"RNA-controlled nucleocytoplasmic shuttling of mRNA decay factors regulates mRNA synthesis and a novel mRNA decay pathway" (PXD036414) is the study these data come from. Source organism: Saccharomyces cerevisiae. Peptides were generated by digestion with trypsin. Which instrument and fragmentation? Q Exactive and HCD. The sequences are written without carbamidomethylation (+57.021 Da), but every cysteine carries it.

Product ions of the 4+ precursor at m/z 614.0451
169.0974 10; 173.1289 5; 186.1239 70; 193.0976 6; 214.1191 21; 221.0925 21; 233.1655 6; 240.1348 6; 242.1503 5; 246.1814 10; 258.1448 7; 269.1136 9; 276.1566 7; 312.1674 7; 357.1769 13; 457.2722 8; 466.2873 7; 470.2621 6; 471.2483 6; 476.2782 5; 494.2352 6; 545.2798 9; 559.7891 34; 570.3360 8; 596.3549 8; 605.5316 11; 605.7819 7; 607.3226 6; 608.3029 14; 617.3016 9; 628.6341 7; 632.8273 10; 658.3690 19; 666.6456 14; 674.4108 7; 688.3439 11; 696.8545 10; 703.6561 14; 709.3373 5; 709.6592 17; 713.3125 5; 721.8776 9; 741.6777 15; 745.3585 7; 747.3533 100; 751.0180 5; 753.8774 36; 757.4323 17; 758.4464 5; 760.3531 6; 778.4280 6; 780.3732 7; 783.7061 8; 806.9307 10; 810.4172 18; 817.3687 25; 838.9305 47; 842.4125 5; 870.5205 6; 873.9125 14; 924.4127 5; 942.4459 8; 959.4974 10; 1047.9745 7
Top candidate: NVLENHINNGDDERDIETVEK (confidence 0.99)
Elemental formula: C100H161N31O41 | Error: +1.9 ppm | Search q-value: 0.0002 | Protein match: Superkiller protein 3 (SKI3, P17883)
Peak annotations:
169.0974 10 = ?; 173.1289 5 = ?; 186.1239 70 = a2; 193.0976 6 = ?; 214.1191 21 = b2; 221.0925 21 = ?; 233.1655 6 = ?; 240.1348 6 = ?; 242.1503 5 = ?; 246.1814 10 = ?; 258.1448 7 = y2-H2O; 269.1136 9 = ?; 276.1566 7 = y2; 312.1674 7 = ?; 357.1769 13 = int(LEN); 457.2722 8 = ?; 466.2873 7 = ?; 470.2621 6 = ?; 471.2483 6 = ?; 476.2782 5 = y4; 494.2352 6 = int(LENH); 545.2798 9 = ?; 559.7891 34 = y9 2+; 570.3360 8 = ?; 596.3549 8 = ?; 605.5316 11 = ?; 605.7819 7 = ?; 607.3226 6 = ?; 608.3029 14 = y10-H2O 2+; 617.3016 9 = y10 2+; 628.6341 7 = y16 3+; 632.8273 10 = ?; 658.3690 19 = ?; 666.6456 14 = y17 3+; 674.4108 7 = ?; 688.3439 11 = ?; 696.8545 10 = ?; 703.6561 14 = ?; 709.3373 5 = ?; 709.6592 17 = y18 3+; 713.3125 5 = ?; 721.8776 9 = ?; 741.6777 15 = ?; 745.3585 7 = ?; 747.3533 100 = y19 3+; 751.0180 5 = ?; 753.8774 36 = ?; 757.4323 17 = ?; 758.4464 5 = ?; 760.3531 6 = y13 2+; 778.4280 6 = ?; 780.3732 7 = y20 3+; 783.7061 8 = ?; 806.9307 10 = ?; 810.4172 18 = ?; 817.3687 25 = y14 2+; 838.9305 47 = ?; 842.4125 5 = ?; 870.5205 6 = ?; 873.9125 14 = y15 2+; 924.4127 5 = ?; 942.4459 8 = y16 2+; 959.4974 10 = ?; 1047.9745 7 = ?